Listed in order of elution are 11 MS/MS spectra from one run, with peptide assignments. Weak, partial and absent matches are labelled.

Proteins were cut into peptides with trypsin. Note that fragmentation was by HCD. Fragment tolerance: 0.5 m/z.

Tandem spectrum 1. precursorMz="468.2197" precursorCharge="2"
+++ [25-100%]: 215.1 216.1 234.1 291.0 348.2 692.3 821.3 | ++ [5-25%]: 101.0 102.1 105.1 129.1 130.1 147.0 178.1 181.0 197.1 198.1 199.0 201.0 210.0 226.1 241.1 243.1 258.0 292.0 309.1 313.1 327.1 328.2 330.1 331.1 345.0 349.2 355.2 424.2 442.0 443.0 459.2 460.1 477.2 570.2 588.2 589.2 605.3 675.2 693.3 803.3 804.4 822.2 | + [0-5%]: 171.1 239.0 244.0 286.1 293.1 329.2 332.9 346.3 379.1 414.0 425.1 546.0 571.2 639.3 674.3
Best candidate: IESQENSK with an M+1 precursor [less likely]; or IESQ[+0.9840]ENSK [less likely]
The 1 Da shift has two readings: isotope or deamidation.
Assignments (top candidate):
129.1  y1-H2O+
147.0  y1+
215.1  a2+
234.1  y2+
243.1  b2+
313.1  b3-NH3+
331.1  y3-NH3+
348.2  y3+
477.2  y4+
570.2  b5-NH3+
605.3  y5+
674.3  y6-H2O+
675.2  y6-NH3+
692.3  y6+
693.3  y6+ M+1
803.3  y7-H2O+
821.3  y7+
822.2  y7+ M+1

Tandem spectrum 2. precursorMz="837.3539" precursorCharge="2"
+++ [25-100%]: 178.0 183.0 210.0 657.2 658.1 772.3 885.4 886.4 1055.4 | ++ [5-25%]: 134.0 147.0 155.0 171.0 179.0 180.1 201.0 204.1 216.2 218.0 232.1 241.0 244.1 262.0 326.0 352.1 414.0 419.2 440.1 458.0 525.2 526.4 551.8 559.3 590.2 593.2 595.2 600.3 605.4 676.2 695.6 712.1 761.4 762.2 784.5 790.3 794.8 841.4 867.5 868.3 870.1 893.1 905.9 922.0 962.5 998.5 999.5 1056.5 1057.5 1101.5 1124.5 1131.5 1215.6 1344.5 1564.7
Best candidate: EAEEC[+57.0215]GILDGC[+57.0215]AHGR [almost certain]
Molecular formula: C65H104N22O26S2
Monoisotopic mass: 1672.6934 Da
Bond coverage: 10 of 14
Assignments:
183.0  b2-H2O+
201.0  b2+
232.1  y2+
352.1  y3-NH3+
600.3  y5+
657.2  y6+
658.1  y6+ M+1
676.2  b6+
772.3  y7+
885.4  y8+
886.4  y8+ M+1
998.5  y9+
999.5  y9+ M+1
1055.4  y10+
1056.5  y10+ M+1
1215.6  y11+
1344.5  y12+

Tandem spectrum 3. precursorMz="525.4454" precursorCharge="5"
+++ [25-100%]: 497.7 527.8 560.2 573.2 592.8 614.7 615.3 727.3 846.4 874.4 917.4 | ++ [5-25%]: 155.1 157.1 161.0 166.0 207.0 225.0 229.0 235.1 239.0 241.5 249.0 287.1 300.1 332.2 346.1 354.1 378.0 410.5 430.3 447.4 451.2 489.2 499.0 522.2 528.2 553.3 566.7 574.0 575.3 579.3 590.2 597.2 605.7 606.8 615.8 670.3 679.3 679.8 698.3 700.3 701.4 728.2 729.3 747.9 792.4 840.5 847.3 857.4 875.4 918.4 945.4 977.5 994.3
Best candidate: C[+39.9949]IC[+57.0215]RPGFAPSHEPHHC[+57.0215]TPARPR [more likely than not]
Assignments:
157.1  y1-H2O+
239.0  b2-H2O+
497.7  y8++
560.2  y14+++
573.2  b4+
579.3  y5-NH3+
614.7  y10++
670.3  b5+
679.8  y11++
698.3  b12++
727.3  b6+
728.2  b6+ M+1
747.9  y12++
846.4  a7+
857.4  y7+
874.4  b7+
917.4  a8+
945.4  b8+
977.5  y17++ or y8-NH3+

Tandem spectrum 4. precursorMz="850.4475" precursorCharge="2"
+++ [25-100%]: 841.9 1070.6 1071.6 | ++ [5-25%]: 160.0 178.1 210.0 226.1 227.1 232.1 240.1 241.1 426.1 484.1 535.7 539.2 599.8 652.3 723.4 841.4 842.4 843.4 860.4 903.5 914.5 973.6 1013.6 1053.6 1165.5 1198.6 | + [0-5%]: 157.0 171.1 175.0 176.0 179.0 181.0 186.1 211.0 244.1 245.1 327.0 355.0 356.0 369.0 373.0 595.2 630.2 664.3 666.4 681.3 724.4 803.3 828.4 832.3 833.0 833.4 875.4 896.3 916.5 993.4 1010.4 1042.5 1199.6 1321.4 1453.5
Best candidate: QDEEKPLHALLH[+57.0215]GR [more likely than not]
Assignments:
157.0  y1-H2O+
175.0  y1+
226.1  b2-H2O+
232.1  y2+
244.1  b2+
355.0  b3-H2O+
373.0  b3+
426.1  y3+
484.1  b4-H2O+
539.2  y4+
599.8  y10++
630.2  b5+
652.3  y5+
664.3  y11++
723.4  y6+
724.4  y6+ M+1
841.4  precursor-H2O++
860.4  y7+
973.6  y8+
1053.6  y9-NH3+
1070.6  y9+
1071.6  y9+ M+1
1198.6  y10+
1199.6  y10+ M+1

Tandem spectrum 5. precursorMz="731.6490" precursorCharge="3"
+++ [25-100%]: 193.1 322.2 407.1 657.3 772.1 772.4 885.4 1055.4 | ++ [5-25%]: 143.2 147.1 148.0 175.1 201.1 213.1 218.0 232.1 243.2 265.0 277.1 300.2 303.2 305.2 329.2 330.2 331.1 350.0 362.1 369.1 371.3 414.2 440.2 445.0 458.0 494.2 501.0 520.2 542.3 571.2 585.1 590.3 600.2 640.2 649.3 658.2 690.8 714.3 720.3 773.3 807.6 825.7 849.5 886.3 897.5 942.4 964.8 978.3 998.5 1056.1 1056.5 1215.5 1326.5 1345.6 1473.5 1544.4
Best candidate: [+57.0215]-YEGLEAEEC[+57.0215]GILDGC[+57.0215]AHGR [more likely than not]
Assignments:
175.1  y1+
193.1  a1+
232.1  y2+
322.2  a2+
329.2  y6++
350.0  b2+
369.1  y3+
407.1  b3+
440.2  y4+
520.2  b4+
600.2  y5+
640.2  y6-NH3+
649.3  b5+
657.3  y6+
658.2  y6+ M+1
720.3  b6+
772.4  y7+
773.3  y7+ M+1
849.5  b7+
885.4  y8+
886.3  y8+ M+1
978.3  b8+
998.5  y9+
1055.4  y10+
1215.5  y11+
1326.5  y12-H2O+
1473.5  y13+

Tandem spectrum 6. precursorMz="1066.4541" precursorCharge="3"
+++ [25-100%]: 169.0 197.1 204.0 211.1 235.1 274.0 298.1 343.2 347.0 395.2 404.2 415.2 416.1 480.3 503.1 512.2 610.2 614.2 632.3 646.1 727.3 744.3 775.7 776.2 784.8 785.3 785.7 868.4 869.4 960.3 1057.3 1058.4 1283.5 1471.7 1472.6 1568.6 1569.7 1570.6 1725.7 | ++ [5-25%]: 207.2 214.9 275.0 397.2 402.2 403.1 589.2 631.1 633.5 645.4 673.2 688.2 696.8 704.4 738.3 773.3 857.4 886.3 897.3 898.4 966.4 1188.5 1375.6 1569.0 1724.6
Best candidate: IQC[+57.0215]QDVLEC[+57.0215]ADPVTPPGEC[+57.0215]C[+57.0215]PVC[+57.0215]PHTTG [highly likely]
Molecular formula: C130H205N37O47S5
Monoisotopic mass: 3196.3392 Da
Bond coverage: 10 of 27
Assignments:
397.2  y4-H2O+
402.2  b3+
415.2  y4+
512.2  y5+
688.2  y12++
727.3  b6-NH3+
744.3  b6+
785.3  y14++
857.4  b7+
868.4  y8+
869.4  y8+ M+1
1188.5  y10+
1471.7  y13+
1472.6  y13+ M+1
1568.6  y14+

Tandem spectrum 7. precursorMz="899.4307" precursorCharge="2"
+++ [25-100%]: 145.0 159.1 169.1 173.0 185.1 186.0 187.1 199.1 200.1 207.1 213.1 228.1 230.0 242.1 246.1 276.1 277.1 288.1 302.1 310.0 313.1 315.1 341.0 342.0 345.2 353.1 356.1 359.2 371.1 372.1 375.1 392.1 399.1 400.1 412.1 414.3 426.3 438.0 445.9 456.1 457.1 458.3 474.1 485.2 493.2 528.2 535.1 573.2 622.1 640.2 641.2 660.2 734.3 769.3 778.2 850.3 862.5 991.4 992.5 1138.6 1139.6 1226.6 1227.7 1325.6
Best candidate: N[+0.9840]GDGEVSFEEFQVLVK [almost certain]
Molecular formula: C80H120N18O29
Monoisotopic mass: 1796.8469 Da
Bond coverage: 11 of 15
Assignments:
145.0  a2+
173.0  b2+
228.1  y2-H2O+
246.1  y2+
288.1  b3+
345.2  b4+
359.2  y3+
458.3  y4+
474.1  b5+
573.2  b6+
660.2  b7+
862.5  y7+
991.4  y8+
992.5  y8+ M+1
1138.6  y9+

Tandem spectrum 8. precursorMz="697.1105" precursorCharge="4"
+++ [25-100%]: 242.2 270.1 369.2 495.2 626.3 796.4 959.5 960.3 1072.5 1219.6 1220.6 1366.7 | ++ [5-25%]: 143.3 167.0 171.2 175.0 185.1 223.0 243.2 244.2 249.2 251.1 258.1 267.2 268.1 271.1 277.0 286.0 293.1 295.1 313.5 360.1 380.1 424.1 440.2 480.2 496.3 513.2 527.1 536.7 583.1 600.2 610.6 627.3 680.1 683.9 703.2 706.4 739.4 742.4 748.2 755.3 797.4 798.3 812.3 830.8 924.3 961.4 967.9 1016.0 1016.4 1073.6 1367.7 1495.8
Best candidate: [+57.0215]-VLVSGLEPSTSYEFFLYGLHEGKR [more likely than not]
Assignments:
175.0  y1+
185.1  b3++
242.2  a2+
270.1  b2+
286.0  y2-NH3+
360.1  y3+
369.2  b3+
480.2  y8++
495.2  b5-H2O+
513.2  b5+
536.7  y9++
626.3  y5+
627.3  y5+ M+1
683.9  y11++
739.4  y6+
748.2  y12++
755.3  b7+
796.4  y7+
797.4  y7+ M+1
924.3  y15++
959.5  y8+
960.3  y8+ M+1
967.9  y16++
1016.0  y17++
1072.5  y9+
1073.6  y9+ M+1
1219.6  y10+
1220.6  y10+ M+1
1366.7  y11+
1367.7  y11+ M+1
1495.8  y12+

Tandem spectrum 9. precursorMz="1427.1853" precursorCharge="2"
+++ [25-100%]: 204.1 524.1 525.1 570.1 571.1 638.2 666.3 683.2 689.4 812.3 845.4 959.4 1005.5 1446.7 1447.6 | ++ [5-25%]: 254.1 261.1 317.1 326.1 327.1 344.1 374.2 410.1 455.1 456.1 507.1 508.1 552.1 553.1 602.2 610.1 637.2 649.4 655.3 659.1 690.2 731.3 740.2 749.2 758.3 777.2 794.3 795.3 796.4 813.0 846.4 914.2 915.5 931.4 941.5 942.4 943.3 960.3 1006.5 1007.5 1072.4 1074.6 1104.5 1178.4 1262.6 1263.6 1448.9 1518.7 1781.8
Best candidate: [+57.0215]-GPDQDIEFIYTAPSSAVC[+57.0215]GVSLDIGGK [more likely than not]
Assignments:
204.1  y2+
261.1  y3+
327.1  b3+
374.2  y4+
455.1  b4+
552.1  b5-H2O+
553.1  b5-NH3+
570.1  b5+
571.1  b5+ M+1
602.2  y6+
655.3  a6+
666.3  b6-NH3+ or y14-H2O++
683.2  b6+
689.4  y7+
794.3  b7-H2O+
795.3  b7-NH3+
796.4  b7-NH3+ M+1
812.3  b7+
845.4  y9+
846.4  y9+ M+1
931.4  a8+
941.5  b8-H2O+
942.4  b8-NH3+
943.3  b8-NH3+ M+1
959.4  b8+
960.3  b8+ M+1
1005.5  y10+
1006.5  y10+ M+1
1072.4  b9+
1104.5  y11+
1262.6  y13+
1263.6  y13+ M+1
1446.7  y15+
1447.6  y15+ M+1
1781.8  y18+

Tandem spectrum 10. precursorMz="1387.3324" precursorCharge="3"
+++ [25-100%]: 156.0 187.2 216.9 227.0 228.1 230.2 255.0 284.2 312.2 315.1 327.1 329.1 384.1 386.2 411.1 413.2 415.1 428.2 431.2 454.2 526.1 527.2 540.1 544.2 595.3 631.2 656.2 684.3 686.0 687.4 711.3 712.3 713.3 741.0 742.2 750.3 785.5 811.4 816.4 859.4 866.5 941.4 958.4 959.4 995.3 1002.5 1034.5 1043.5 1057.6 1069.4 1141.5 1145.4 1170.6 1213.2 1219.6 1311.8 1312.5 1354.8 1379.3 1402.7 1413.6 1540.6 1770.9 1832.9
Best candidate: DTLTISGKPEVTC[+57.0215]VVVDVGQDDPEVQFSWFVDNVEVH [highly likely]
Molecular formula: C184H279N45O63S
Monoisotopic mass: 4158.9732 Da
Bond coverage: 11 of 36
Assignments:
156.0  y1+
255.0  y2+
384.1  y3+
413.2  b4-H2O+
431.2  b4+
631.2  b6+
712.3  y6+
811.4  y7+
816.4  b8+
958.4  y8+
1141.5  b11+
1402.7  b13+

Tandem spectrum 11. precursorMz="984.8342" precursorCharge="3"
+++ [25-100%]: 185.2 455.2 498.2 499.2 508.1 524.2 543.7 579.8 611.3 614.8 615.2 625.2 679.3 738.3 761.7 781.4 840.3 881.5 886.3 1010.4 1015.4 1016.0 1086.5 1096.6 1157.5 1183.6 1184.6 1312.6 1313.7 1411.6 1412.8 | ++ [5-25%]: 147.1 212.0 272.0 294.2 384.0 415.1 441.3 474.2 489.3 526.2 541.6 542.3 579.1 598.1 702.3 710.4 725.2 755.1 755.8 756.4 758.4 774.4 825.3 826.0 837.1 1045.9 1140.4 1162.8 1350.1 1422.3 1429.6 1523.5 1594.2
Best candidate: no reliable match